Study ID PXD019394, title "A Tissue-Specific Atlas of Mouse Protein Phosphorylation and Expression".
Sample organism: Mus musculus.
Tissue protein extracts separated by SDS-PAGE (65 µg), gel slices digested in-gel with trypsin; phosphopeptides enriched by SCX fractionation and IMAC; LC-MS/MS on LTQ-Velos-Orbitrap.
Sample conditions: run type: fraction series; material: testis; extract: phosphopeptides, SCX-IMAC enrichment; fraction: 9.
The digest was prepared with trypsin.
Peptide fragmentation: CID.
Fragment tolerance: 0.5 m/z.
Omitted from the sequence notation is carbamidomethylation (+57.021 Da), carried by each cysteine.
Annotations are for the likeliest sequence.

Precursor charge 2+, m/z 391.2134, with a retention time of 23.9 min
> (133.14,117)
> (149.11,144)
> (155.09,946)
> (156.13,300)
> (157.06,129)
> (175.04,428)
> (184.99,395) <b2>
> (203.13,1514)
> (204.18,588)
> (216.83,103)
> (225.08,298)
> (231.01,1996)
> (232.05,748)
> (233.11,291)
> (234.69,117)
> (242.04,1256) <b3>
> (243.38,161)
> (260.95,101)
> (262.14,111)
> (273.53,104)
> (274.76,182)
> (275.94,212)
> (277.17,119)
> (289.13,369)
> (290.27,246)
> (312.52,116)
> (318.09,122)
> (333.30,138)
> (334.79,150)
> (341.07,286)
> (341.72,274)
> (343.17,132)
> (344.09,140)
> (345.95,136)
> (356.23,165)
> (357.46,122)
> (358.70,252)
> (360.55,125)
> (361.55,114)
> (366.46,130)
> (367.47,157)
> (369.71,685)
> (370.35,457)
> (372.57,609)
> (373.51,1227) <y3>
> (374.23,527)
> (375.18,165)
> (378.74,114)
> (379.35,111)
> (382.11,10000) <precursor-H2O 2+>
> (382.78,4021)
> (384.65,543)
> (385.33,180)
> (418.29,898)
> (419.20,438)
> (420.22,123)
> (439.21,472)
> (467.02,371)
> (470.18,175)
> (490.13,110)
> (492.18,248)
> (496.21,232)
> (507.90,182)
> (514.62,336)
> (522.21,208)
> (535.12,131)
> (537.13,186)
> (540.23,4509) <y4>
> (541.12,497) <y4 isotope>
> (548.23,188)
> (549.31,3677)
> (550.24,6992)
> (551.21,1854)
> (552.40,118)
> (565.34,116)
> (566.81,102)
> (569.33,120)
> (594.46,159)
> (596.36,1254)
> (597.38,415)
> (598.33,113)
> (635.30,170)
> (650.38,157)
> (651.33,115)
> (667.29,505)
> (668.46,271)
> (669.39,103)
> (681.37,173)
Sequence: IAGS[Phospho]IIK - 95%
PTMs: phosphorylation on S4; Precursor mass error: -3.1 ppm; Share of listed intensity explained: 31%; Bond coverage: 3 of 6; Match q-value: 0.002; Residues the ladder does not order: I1-A2, I5-K7